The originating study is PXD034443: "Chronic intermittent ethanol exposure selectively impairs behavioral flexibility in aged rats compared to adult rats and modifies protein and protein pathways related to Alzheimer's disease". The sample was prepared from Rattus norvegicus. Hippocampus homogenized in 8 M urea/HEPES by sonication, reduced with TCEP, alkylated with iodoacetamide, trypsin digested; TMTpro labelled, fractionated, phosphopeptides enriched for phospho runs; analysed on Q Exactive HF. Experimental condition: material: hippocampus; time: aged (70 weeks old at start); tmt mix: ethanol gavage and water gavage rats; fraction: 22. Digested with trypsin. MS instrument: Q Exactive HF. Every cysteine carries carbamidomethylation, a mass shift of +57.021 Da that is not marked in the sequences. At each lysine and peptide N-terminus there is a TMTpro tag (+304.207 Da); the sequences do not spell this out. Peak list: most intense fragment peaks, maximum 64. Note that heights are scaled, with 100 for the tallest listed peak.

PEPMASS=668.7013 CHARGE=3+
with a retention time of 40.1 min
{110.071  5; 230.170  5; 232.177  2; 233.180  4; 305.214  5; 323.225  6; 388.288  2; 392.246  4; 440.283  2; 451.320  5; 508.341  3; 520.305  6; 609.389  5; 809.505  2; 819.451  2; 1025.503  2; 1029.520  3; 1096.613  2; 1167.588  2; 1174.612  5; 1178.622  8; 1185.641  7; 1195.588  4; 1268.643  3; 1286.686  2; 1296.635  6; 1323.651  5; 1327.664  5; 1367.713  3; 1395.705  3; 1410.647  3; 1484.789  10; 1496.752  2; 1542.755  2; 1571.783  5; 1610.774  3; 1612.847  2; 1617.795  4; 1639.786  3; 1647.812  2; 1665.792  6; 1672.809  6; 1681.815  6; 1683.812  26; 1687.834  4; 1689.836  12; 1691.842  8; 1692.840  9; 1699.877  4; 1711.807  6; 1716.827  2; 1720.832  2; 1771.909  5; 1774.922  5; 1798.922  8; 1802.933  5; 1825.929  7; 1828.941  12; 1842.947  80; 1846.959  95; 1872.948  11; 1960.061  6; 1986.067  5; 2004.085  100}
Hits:
1) SQPTTPQETVTGK and a sodium ion in place of a proton (+21.982 Da), position not fixed by the fragments (tentative)
Observed mass: 2003.082 Da
Marked peaks: 2004.085 is prec | 1484.789 is y11 | 1185.641 is y8 | 520.305 is b2 | 1296.635 is b9 | 305.214 is tag ion | 451.320 is y1 | 609.389 is y3 | 392.246 is b1 | 1195.588 is b8 | 508.341 is y2 | 1367.713 is a10 | 1268.643 is a9 | 1395.705 is b10 | 1167.588 is a8 | 1496.752 is b11 | 809.505 is y5 | 819.451 is b5 | 1612.847 is y12 | 1286.686 is y9